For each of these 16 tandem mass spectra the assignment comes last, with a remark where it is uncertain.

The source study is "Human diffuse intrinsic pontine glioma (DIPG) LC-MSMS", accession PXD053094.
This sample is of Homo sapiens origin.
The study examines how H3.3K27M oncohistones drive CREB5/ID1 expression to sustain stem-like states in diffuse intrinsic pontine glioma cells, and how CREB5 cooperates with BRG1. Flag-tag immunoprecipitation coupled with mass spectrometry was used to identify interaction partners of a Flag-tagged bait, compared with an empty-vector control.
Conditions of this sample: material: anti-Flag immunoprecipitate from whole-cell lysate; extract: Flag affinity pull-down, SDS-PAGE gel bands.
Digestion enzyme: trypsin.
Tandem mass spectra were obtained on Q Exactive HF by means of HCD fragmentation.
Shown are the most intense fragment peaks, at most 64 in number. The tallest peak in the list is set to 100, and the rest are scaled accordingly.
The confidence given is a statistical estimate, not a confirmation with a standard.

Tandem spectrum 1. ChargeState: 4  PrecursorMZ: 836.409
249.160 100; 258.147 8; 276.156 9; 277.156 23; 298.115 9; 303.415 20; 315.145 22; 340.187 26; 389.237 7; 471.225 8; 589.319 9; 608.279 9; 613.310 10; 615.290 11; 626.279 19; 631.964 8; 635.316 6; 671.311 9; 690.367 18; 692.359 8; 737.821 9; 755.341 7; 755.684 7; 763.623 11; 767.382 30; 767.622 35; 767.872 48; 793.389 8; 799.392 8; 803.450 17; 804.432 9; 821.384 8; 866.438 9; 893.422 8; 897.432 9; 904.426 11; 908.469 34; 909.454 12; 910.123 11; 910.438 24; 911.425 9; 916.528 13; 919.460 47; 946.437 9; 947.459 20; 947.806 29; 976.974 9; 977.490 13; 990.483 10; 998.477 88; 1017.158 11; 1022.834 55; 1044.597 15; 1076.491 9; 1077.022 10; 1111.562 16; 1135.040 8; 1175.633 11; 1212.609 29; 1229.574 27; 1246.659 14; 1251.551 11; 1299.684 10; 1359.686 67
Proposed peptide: YLPELMAEKDSLDPSFTHAMQLLTAEIEK with a sodium ion in place of a proton (+21.982 Da); the site is not settled (good)
Neutral mass: 3341.607 Da
Fragment annotation:
a2: 249.160
y2-H2O: 258.147
y2: 276.156
b2: 277.156
int LPE: 340.187
y3: 389.237
int PELM: 471.225
y5: 589.319
int PELMAE: 671.311
y6: 690.367
y12 2+: 692.359
b13-H2O 2+: 755.341
y21 3+: 799.392
y7: 803.450
y16 2+: 908.469
y8: 916.528
a8: 919.460
b8: 947.459
y17 2+: 976.974
y26 3+: 990.483
y27 3+: 1022.834
y9: 1044.597
y19 2+: 1077.022
y10: 1175.633
y11: 1246.659

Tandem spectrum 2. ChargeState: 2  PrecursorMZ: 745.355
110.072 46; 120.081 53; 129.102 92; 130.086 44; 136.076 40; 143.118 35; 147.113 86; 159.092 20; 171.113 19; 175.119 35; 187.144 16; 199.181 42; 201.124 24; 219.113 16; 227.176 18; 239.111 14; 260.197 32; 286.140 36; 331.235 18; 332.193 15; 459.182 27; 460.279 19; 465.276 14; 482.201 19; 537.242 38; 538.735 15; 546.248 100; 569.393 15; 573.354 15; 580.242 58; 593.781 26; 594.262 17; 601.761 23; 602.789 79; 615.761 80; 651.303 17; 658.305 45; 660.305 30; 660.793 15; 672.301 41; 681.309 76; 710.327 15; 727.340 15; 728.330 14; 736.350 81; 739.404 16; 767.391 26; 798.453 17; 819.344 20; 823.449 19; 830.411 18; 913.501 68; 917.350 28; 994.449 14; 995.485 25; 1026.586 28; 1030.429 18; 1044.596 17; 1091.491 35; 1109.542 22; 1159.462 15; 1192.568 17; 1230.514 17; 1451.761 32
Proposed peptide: AVDIPHMDIEALK with a calcium ion in place of two protons (+37.947 Da) (unlocalised) (good)
Neutral mass: 1488.695 Da
Fragment annotation:
H immonium: 110.072
y1-H2O: 129.102
y1-NH3: 130.086
a2: 143.118
y1: 147.113
b2: 171.113
y2: 260.197
b3: 286.140
y3: 331.235
b8 2+: 459.182
y4: 460.279
y9-H2O 2+: 537.242
y9 2+: 546.248
y5: 573.354
b10 2+: 580.242
y10-H2O 2+: 593.781
y10 2+: 602.789
b11 2+: 615.761
y11-H2O 2+: 651.303
y11 2+: 660.305
b12 2+: 672.301
precursor-H2O 2+: 736.350
b8: 917.350
y8: 994.449
b9: 1030.429
y9: 1091.491
b10: 1159.462
b11: 1230.514

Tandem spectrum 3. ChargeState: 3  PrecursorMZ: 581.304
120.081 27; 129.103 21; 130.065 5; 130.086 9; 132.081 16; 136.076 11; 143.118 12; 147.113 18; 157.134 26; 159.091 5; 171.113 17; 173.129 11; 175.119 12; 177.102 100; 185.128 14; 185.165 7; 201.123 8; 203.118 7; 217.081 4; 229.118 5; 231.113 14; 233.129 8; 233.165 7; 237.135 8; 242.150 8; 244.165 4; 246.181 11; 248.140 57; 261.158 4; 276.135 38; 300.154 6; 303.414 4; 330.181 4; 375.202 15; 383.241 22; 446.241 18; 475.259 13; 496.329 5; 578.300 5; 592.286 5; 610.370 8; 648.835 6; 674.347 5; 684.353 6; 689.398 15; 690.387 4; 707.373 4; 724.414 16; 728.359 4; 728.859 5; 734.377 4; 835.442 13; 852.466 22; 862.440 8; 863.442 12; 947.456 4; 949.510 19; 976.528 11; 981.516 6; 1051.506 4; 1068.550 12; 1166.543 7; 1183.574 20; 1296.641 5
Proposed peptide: [+57.0215]-FAVALDSEQNNIHVK (fair)
Neutral mass: 1740.890 Da
Fragment annotation:
F immonium: 120.081
y1-H2O: 129.103
y1-NH3: 130.086
int AV-CO: 143.118
y1: 147.113
int AL-CO: 157.134
int AV: 171.113
a1: 177.102
int AL: 185.128
int LD-CO: 201.123
int SE: 217.081
int LD: 229.118
int HV: 237.135
int AVA: 242.150
y2: 246.181
a2: 248.140
b2: 276.135
int ALD: 300.154
b3: 375.202
y3: 383.241
b4: 446.241
y4: 496.329
y10 2+: 592.286
y5: 610.370
y11 2+: 648.835
b6: 674.347
y12 2+: 684.353
y6-NH3: 707.373
y6: 724.414
y7-NH3: 835.442
y7: 852.466
y8: 981.516
y9-NH3: 1051.506
y9: 1068.550
y10-NH3: 1166.543
y10: 1183.574
y11: 1296.641

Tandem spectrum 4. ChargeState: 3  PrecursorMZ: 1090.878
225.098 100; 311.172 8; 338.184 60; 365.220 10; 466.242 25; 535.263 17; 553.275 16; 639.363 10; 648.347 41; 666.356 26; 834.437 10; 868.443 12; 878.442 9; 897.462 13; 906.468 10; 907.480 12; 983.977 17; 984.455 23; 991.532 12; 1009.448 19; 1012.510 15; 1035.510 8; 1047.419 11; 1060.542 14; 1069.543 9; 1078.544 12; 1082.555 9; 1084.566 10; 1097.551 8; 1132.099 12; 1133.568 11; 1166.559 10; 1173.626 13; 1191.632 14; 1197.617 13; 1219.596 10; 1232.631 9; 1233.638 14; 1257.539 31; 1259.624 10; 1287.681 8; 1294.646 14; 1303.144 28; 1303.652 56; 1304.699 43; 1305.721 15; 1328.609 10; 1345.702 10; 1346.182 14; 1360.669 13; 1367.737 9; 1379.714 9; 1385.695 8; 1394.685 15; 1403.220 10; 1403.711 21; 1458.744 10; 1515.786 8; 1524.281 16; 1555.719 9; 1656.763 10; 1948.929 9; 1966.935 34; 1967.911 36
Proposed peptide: SHIQSLPDLSLLPNVTGGLAPLPSAGDLFSTD plus a potassium ion in place of a proton (+37.956 Da), site not determined (tentative)
Neutral mass: 3269.612 Da
Fragment annotation:
b2: 225.098
int PNV: 311.172
b3: 338.184
b4: 466.242
b5-H2O: 535.263
b5: 553.275
b6-H2O: 648.347
b6: 666.356
b8: 878.442
b9: 991.532
y10: 1047.419
b10-H2O: 1060.542
b10: 1078.544
b11-H2O: 1173.626
b11: 1191.632
y12: 1257.539
b12-NH3: 1287.681
b12: 1304.699
y16: 1555.719
y17: 1656.763
y20-H2O: 1948.929
y20: 1966.935

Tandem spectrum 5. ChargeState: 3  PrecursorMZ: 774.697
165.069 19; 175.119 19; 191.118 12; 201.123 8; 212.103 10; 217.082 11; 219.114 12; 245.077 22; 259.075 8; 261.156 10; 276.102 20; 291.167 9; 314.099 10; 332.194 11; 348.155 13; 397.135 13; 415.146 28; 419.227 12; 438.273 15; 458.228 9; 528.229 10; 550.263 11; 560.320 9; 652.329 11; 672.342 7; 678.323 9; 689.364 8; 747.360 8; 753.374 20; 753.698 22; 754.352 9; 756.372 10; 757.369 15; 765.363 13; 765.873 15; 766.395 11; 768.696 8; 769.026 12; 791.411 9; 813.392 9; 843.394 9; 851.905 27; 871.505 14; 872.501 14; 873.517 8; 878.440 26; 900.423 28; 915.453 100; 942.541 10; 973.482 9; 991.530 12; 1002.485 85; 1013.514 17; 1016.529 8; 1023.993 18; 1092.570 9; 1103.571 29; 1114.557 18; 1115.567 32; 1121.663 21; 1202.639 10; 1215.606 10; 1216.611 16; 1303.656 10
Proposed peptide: no peptide assigned
Neutral mass: 2321.069 Da

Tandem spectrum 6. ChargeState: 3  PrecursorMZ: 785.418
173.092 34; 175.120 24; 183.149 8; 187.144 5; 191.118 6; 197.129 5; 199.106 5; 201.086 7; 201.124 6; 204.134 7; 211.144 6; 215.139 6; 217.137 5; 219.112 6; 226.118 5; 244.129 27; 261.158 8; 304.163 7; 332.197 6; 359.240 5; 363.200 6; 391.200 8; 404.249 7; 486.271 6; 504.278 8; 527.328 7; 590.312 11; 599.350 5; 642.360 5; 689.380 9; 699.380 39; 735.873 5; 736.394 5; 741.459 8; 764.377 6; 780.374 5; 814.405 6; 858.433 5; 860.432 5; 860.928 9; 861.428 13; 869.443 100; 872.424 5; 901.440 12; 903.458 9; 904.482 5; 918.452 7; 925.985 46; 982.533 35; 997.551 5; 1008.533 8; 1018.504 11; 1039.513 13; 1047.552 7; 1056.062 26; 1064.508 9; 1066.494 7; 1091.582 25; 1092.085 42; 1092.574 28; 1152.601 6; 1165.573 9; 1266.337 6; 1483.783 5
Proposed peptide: unidentified
Neutral mass: 2353.232 Da

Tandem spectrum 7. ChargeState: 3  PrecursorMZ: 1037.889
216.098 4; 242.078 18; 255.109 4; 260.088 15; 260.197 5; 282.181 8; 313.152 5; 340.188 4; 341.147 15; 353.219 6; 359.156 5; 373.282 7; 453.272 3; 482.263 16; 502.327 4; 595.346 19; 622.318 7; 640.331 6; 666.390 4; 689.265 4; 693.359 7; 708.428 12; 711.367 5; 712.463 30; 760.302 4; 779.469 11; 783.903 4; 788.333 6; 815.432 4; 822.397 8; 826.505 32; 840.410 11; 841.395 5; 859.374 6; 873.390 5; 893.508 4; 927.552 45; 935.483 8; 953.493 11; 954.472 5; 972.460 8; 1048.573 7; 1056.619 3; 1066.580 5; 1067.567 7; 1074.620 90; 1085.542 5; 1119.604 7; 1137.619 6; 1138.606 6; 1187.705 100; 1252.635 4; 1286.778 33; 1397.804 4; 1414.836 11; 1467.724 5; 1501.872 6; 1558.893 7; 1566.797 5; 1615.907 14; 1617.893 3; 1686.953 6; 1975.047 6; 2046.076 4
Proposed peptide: no confident match
Neutral mass: 3110.645 Da

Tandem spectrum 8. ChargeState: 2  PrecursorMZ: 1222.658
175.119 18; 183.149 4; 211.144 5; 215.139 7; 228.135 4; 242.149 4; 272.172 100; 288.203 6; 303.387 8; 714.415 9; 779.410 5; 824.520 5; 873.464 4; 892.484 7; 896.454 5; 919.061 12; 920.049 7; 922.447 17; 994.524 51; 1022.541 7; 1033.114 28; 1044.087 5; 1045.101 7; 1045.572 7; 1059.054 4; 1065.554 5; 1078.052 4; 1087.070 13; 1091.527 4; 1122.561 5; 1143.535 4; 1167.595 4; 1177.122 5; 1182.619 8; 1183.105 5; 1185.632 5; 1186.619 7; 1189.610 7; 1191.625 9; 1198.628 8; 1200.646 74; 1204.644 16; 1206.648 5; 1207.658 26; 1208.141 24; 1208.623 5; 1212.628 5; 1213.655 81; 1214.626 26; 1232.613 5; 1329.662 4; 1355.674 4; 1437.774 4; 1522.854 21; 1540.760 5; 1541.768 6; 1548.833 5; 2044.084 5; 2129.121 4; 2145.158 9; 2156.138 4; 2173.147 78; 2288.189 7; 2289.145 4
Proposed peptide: TLLEGSGLESIISIIHSSLAEPR, carrying a sodium ion in place of a proton (+21.982 Da) at an undetermined site (tentative)
Neutral mass: 2443.301 Da
Fragment annotation:
y1: 175.119
b2: 215.139
y2: 272.172
y8: 896.454
b9: 922.447
b20 2+: 1022.541
y20 2+: 1059.054
b21-H2O 2+: 1078.052
b21 2+: 1087.070
b11: 1122.561
y11-H2O: 1191.625
precursor-H2O 2+: 1213.655
y14: 1522.854
b15: 1548.833
b20: 2044.084
b21: 2173.147

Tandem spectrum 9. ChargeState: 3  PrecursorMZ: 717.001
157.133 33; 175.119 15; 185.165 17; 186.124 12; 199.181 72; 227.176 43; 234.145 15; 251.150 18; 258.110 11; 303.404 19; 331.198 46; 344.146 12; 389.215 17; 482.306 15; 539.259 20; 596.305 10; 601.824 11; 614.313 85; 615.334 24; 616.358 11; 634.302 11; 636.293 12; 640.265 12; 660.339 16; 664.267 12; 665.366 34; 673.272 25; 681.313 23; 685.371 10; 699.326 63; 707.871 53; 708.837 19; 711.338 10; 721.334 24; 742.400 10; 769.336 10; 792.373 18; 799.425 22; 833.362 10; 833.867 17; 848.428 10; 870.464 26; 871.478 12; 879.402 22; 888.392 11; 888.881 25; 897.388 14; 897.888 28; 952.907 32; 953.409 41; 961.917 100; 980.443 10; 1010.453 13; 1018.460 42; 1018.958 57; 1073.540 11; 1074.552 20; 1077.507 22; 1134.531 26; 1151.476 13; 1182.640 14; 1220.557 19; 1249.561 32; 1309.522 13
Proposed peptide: ILEQEEEEEQAGKPGEPSK with a sodium ion in place of a proton (+21.982 Da); the site is not settled (good)
Neutral mass: 2147.981 Da
Fragment annotation:
int GK: 186.124
a2: 199.181
b2: 227.176
y2: 234.145
int EQ: 258.110
y3: 331.198
y6-H2O: 596.305
y6: 614.313
precursor-NH3 3+: 711.338
y7: 742.400
y8: 799.425
y15 2+: 833.362
y15 2+ isotope: 833.867
y9: 870.464
y16-H2O 2+: 888.392
y16-NH3 2+: 888.881
y16 2+: 897.388
y16 2+ isotope: 897.888
y17-H2O 2+: 952.907
y17-NH3 2+: 953.409
y17 2+: 961.917
y18 2+: 1018.460
y18 2+ isotope: 1018.958
b9: 1151.476

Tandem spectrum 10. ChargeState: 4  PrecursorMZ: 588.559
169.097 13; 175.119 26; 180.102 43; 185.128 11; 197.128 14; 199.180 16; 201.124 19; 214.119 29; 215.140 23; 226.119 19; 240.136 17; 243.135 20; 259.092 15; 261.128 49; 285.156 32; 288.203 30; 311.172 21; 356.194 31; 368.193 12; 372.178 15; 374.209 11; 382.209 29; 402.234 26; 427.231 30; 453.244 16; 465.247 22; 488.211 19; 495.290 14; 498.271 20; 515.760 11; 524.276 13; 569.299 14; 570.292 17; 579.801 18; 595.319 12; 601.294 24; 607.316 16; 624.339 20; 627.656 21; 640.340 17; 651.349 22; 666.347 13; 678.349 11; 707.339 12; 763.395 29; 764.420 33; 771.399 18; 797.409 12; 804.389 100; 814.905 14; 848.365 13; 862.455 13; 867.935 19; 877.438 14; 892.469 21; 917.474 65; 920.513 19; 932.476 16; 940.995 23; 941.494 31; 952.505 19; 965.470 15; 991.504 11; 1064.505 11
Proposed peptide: IEEVPELPLVVEDKVEGYKK, carrying a calcium ion in place of two protons (+37.947 Da) at an undetermined site (tentative)
Neutral mass: 2350.207 Da
Fragment annotation:
a2: 215.140
b2: 243.135
b3: 372.178
y4: 495.290
y15 3+: 595.319
y5-NH3: 607.316
y5: 624.339
y16 3+: 627.656
b14 2+: 814.905
b7: 848.365
y15 2+: 892.469
y16-NH3 2+: 932.476
y16 2+: 940.995
y16 2+ isotope: 941.494

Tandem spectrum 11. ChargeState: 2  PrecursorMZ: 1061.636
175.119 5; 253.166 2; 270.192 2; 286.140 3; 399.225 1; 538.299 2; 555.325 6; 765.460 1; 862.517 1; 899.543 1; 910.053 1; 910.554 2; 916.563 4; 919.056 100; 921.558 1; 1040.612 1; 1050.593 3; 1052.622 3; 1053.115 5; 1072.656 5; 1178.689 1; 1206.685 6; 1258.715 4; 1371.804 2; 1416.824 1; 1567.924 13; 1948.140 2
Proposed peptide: [+57.0215]-IDLRPVLGEGVPILASFLR (tentative)
Neutral mass: 2121.257 Da
Fragment annotation:
y1: 175.119
y2-H2O: 270.192
b2: 286.140
b3: 399.225
b4-NH3: 538.299
b4: 555.325
b14 2+: 765.460
y16 2+: 862.517
y8-NH3: 899.543
y17-H2O 2+: 910.053
y17-NH3 2+: 910.554
y8: 916.563
y17 2+: 919.056
b8: 921.558
b9: 1050.593
precursor-H2O 2+: 1052.622
precursor-NH3 2+: 1053.115
y10: 1072.656
a11: 1178.689
b11: 1206.685
y12: 1258.715
y13: 1371.804
b13: 1416.824
y15: 1567.924
b18: 1948.140

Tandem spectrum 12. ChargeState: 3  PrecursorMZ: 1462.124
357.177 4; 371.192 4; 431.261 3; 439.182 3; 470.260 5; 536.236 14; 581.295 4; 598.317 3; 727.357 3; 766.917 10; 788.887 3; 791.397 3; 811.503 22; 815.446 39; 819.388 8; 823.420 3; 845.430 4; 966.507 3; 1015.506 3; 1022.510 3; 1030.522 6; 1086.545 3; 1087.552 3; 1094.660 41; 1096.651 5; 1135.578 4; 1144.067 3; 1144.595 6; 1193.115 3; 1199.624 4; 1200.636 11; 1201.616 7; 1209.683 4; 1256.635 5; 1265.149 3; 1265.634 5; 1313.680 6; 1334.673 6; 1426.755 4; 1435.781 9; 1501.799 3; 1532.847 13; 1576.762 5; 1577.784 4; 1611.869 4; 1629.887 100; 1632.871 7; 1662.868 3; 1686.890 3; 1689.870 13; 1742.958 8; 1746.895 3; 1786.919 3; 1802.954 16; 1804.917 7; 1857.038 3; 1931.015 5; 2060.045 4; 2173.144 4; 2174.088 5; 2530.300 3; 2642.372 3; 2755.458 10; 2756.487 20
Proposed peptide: unidentified
Neutral mass: 4383.350 Da

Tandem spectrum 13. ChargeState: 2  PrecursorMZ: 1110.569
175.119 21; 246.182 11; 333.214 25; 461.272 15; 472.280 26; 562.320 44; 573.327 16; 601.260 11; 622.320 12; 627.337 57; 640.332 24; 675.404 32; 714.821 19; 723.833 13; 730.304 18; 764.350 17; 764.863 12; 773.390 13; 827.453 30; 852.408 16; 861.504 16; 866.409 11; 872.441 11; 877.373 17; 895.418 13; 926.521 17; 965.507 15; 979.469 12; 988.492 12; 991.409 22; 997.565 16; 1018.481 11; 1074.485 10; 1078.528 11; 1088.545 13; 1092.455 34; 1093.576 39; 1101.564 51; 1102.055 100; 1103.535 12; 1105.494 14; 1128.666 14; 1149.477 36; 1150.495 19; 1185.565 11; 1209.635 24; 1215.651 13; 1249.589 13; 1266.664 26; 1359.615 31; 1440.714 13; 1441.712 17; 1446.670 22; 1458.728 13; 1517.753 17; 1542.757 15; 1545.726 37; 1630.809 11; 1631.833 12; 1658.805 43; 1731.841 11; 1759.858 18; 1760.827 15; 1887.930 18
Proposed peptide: [+57.0215]-REEEEFNTGPLSVLTQSVK (tentative)
Neutral mass: 2219.123 Da
Fragment annotation:
y2: 246.182
y3: 333.214
y4: 461.272
y5: 562.320
b4: 601.260
y6: 675.404
b12-H2O 2+: 714.821
b12 2+: 723.833
b5: 730.304
b13-H2O 2+: 764.350
y8: 861.504
b6: 877.373
b17-NH3 2+: 979.469
b7: 991.409
b8: 1092.455
precursor-H2O 2+: 1101.564
precursor-NH3 2+: 1102.055
y11: 1128.666
b9: 1149.477
b11: 1359.615
b12: 1446.670
b13: 1545.726
a14: 1630.809
b14: 1658.805
b15: 1759.858
b16: 1887.930

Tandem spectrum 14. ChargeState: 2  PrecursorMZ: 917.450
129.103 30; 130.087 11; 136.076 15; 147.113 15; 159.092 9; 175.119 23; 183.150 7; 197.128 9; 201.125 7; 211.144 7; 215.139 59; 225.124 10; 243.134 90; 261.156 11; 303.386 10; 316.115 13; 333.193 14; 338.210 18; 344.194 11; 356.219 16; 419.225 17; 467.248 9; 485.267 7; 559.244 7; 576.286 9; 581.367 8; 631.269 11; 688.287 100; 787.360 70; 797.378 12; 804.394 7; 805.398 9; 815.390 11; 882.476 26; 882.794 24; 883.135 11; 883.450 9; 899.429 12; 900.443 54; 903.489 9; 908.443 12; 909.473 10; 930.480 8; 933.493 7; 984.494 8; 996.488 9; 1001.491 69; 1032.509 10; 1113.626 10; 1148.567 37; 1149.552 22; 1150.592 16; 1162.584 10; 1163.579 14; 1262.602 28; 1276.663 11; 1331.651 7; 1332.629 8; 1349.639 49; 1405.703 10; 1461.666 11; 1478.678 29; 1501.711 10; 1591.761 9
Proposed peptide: ELLESNFTLVGD[-18.0106]DGTNK (tentative); else ELLESNFTLVGDD[-18.0106]GTNK (tentative)
The peaks do not settle the modification site.
Neutral mass: 1832.885 Da
Fragment annotation (top candidate):
y1-H2O: 129.103
y1-NH3: 130.087
y1: 147.113
a2: 215.139
b2-H2O: 225.124
b2: 243.134
y2: 261.156
b3-H2O: 338.210
y3-H2O: 344.194
b3: 356.219
y4: 419.225
b4-H2O: 467.248
y6: 631.269
y7: 688.287
y8: 787.360
b7-H2O: 815.390
y9: 900.443
precursor-H2O 2+: 908.443
y10: 1001.491
y11: 1148.567
y12: 1262.602
y13: 1349.639
y14: 1478.678
y15: 1591.761

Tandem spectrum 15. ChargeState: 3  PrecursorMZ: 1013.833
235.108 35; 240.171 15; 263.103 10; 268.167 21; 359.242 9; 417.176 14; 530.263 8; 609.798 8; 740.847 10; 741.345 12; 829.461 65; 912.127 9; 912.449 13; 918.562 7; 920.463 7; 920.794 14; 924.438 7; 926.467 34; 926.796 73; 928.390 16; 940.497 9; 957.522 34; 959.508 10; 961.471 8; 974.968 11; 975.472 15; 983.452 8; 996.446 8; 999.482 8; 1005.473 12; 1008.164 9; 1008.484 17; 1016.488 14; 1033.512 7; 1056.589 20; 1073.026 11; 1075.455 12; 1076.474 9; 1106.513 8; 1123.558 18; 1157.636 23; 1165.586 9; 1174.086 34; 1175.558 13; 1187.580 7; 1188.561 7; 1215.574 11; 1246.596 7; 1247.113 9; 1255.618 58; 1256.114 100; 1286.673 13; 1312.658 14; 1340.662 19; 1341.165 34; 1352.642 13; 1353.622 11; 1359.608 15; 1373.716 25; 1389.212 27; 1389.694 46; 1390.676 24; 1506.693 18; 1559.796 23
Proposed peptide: unassigned
Neutral mass: 3038.477 Da

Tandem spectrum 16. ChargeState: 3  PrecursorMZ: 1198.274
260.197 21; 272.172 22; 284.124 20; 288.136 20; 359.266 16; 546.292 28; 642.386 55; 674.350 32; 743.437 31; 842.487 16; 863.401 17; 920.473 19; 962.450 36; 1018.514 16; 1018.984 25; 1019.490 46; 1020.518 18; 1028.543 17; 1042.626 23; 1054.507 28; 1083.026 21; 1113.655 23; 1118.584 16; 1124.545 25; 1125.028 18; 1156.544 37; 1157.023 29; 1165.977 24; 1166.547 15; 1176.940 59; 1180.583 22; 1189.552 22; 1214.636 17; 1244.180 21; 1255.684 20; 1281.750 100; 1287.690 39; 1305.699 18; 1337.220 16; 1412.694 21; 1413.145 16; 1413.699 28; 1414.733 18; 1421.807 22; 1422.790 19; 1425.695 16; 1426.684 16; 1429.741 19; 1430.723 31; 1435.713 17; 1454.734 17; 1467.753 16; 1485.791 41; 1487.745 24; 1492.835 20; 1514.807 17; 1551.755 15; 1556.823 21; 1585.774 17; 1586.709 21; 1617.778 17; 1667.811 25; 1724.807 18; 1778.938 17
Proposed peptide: none found
Neutral mass: 3591.800 Da